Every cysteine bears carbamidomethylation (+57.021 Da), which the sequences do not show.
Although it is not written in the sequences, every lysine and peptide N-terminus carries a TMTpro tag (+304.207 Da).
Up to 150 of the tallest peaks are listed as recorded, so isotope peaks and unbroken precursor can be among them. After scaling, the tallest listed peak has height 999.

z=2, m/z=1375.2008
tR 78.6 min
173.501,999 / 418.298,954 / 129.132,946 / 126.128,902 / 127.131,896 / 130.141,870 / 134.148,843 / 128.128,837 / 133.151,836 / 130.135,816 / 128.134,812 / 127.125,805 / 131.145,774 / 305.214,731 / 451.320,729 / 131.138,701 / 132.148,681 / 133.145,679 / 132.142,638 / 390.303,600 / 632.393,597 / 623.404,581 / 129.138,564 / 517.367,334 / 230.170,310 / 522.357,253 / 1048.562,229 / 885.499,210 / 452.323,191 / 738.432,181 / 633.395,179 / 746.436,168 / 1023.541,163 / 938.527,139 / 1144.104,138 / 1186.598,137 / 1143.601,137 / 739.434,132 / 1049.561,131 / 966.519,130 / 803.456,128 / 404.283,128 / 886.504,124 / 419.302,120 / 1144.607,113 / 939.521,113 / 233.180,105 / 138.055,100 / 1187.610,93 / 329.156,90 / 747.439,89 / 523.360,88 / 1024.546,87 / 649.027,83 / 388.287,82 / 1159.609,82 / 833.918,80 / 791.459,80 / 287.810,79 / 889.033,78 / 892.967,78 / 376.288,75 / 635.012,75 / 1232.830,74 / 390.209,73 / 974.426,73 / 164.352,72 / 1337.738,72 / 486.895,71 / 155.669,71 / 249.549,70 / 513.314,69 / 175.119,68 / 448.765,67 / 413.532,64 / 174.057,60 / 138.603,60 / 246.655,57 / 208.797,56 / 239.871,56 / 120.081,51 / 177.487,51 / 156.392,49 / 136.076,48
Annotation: 451.32 is y1, 522.36 is y2, 623.40 is y3, 738.43 is y4, 885.50 is y5, 1048.56 is y6, 418.30 is b1, 517.37 is b2, 632.39 is b3, 746.44 is b4, 803.46 is b5, 966.52 is b6, 1023.54 is b7, 1186.60 is b8, 390.30 is a1, 938.53 is a6, 120.08 is imm F, 136.08 is imm Y, 305.21 is intact tag, 126.13 is tag reporter, 127.13 is tag reporter, 127.13 is tag reporter, 128.13 is tag reporter, 128.13 is tag reporter, 129.13 is tag reporter, 129.14 is tag reporter, 130.14 is tag reporter, 130.14 is tag reporter, 131.14 is tag reporter, 131.15 is tag reporter, 132.14 is tag reporter, 132.15 is tag reporter, 133.15 is tag reporter, 133.15 is tag reporter, 134.15 is tag reporter, 419.30 is b1 iso1, 452.32 is y1 iso1, 523.36 is y2 iso1, 633.40 is b3 iso1, 739.43 is y4 iso1, 747.44 is b4 iso1, 886.50 is y5 iso1, 1024.55 is b7 iso1, 1049.56 is y6 iso1, 1187.61 is b8 iso1
Possible identities: {"IVDNGYGYASNGSVYFDTAK": "firm"}
Modifications: only the fixed ones
Molecular formula: C112[13C]14H187N25[15N]4O39
Theoretical neutral mass: 2748.3892 Da
Precursor error: -0.8 ppm
Share of listed intensity explained: 83%
Residues the ladder does not order: A9-V14

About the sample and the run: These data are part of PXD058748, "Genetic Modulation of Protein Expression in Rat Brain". Species sampled: Rattus norvegicus. Sample conditions: material: whole brain. Cleaved with trypsin. Acquisition: HCD on Orbitrap Fusion.